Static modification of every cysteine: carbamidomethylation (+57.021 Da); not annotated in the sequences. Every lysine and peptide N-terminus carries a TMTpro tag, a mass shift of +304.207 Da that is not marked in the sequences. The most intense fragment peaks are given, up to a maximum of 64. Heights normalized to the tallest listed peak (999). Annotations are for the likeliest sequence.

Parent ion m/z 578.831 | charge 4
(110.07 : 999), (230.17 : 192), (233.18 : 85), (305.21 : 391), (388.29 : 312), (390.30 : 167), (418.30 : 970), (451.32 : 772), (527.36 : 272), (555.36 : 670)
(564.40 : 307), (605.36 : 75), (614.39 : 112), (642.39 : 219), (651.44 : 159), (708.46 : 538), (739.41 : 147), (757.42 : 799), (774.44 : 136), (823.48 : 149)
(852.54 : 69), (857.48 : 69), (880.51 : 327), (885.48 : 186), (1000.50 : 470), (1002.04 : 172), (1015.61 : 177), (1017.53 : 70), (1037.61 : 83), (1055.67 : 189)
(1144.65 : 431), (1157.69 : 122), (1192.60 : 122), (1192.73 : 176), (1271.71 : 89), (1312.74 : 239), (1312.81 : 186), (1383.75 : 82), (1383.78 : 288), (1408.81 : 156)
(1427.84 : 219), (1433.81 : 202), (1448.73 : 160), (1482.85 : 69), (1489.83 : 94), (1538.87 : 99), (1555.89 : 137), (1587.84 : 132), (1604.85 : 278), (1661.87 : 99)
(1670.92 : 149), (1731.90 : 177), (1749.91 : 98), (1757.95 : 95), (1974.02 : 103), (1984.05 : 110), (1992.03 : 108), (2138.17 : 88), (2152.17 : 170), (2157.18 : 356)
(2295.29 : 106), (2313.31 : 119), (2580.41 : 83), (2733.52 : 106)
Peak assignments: {"451.32": "y1 +K", "564.40": "y2 +L", "651.44": "y3 +S", "708.46": "y4 +G", "823.48": "y5 +D", "880.51": "y6 +G", "1312.81": "y7 +K", "1427.84": "y8 +D", "1555.89": "y9 +Q", "1670.92": "y10 +D", "1757.95": "y11 +S", "418.30": "b1 +L", "555.36": "b2 +H", "642.39": "b3 +S", "757.42": "b4 +D", "885.48": "b5 +Q", "1000.50": "b6 +D", "1489.83": "b8 +KG", "1604.85": "b9 +D", "1661.87": "b10 +G", "1538.87": "y9-NH3", "739.41": "b4-H2O", "1587.84": "b9-NH3", "390.30": "a1", "527.36": "a2", "614.39": "a3", "857.48": "a5", "605.36": "internal DKG", "110.07": "imm(H)", "305.21": "cleaved tag"}
Sequences that fit: {"LHSDQDKGDGSLK": "99%"}
Modifications: only the fixed ones; Calculated monoisotopic mass: 2311.2954 Da; Explained intensity: 64%; Bonds covered: 12 of 12; Protein match: Cadherin 10 (Cdh10, F1LR98); Protein positions: 78-90; Taxon: Rattus norvegicus; Precursor neutral mass: 2311.295 Da; Order not shown by the fragments: none

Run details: Source species: Rattus norvegicus. The sample: material: hippocampus; time: young adult (8 weeks old at start); tmt mix: ethanol gavage and water gavage rats; fraction: 3. The digestion used trypsin. Tandem mass spectra were obtained on Q Exactive HF.